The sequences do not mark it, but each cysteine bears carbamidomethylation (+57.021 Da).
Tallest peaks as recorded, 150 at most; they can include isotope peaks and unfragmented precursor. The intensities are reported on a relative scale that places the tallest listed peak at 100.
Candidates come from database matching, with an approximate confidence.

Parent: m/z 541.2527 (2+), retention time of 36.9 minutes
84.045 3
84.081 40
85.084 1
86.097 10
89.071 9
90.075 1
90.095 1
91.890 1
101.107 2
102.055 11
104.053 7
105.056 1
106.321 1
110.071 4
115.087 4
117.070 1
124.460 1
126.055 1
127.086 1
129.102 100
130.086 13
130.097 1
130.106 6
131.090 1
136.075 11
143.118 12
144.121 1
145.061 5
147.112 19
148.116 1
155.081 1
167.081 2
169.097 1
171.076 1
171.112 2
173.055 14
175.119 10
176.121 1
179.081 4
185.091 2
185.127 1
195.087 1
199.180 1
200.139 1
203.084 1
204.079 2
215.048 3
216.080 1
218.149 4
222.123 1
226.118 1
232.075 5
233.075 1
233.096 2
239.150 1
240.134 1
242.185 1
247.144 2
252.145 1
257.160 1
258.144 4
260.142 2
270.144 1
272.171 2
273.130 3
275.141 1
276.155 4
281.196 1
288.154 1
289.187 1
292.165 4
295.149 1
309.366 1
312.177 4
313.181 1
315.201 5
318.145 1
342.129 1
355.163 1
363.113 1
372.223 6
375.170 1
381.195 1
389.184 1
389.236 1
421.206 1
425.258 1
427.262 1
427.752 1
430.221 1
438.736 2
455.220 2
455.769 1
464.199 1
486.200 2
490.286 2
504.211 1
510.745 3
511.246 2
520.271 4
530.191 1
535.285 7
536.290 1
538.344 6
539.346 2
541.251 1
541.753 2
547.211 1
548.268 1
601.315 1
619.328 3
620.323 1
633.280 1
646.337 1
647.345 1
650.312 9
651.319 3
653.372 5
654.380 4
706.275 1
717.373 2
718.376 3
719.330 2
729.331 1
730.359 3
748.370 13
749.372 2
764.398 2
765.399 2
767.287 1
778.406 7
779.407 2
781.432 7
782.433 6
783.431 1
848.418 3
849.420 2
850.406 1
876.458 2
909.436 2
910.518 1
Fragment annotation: 129.102 is y1-H2O | 84.081 is immonium K-NH3 | 147.112 is y1 | 173.055 is b1 | 130.086 is y1-NH3 | 136.075 is immonium Y | 102.055 is immonium E | 650.312 is y6 | 104.053 is immonium M | 535.285 is y5 | 778.406 is y7 | 130.106 is y1-H2O 13C | 372.223 is y4 | 145.061 is a1 | 315.201 is y3 | 218.149 is y2 | 84.045 is immonium E-H2O | 651.319 is y6 13C | 779.407 is y7 13C | 101.107 is immonium K | 536.290 is y5 13C | 85.084 is immonium K-NH3 13C | 318.145 is internal YGP | 200.139 is y2-H2O | 547.211 is b4 | 148.116 is y1 13C | 541.251 is parent^2 | 226.118 is internal GPA | 530.191 is b4-NH3 | 375.170 is internal MKD | 633.280 is y6-NH3 | 381.195 is y7-NH3^2 | 105.056 is immonium M 13C | 131.090 is y1-NH3 13C
Match: [Carbamyl]-EMKDYGPAK, firm, 99%
Mods: carbamylation on the N-terminus; Elemental formula: C46H72N12O16S; Precursor error: -0.1 ppm; Bond coverage: 8 of 8

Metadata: Sample species: Homo sapiens. The sample: material: cultured cells; fraction: HILIC fraction 11. Enzyme used for proteolysis: trypsin. Ions fragmented via HCD.